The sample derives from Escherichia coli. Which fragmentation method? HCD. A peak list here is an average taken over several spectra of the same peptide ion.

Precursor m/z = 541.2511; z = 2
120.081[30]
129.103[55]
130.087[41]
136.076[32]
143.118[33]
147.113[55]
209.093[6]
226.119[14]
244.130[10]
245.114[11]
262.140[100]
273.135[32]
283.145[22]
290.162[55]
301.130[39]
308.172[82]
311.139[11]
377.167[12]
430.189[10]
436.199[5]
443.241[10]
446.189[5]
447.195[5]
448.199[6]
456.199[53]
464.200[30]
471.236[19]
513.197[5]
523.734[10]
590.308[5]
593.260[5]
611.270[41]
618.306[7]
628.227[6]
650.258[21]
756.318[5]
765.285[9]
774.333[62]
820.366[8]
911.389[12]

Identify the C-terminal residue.
Lysine, symbol K.

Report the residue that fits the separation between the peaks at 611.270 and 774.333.
For a gap of 163.063, the match is tyrosine (Y), with residue mass 163.063.

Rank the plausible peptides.
GLHYFSDDK
Match confidence: near certain

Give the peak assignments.
120.081: imm(F); 129.103: y1-H2O; 130.087: y1-NH3; 136.076: imm(Y); 143.118: a2; 147.113: y1; 244.130: y2-H2O; 245.114: y2-NH3; 262.140: y2; 273.135: int(HY-CO); 283.145: int(YF-CO); 290.162: b3-H2O; 301.130: int(HY); 308.172: b3; 311.139: int(YF); 377.167: y3; 443.241: a4; 446.189: y4-H2O; 447.195: y7-H2O++; 448.199: int(HYF); 456.199: y7++; 464.200: y4; 471.236: b4; 513.197: int(YFSD); 590.308: a5; 593.260: y5-H2O; 611.270: y5; 618.306: b5; 756.318: y6-H2O; 774.333: y6; 820.366: b7; 911.389: y7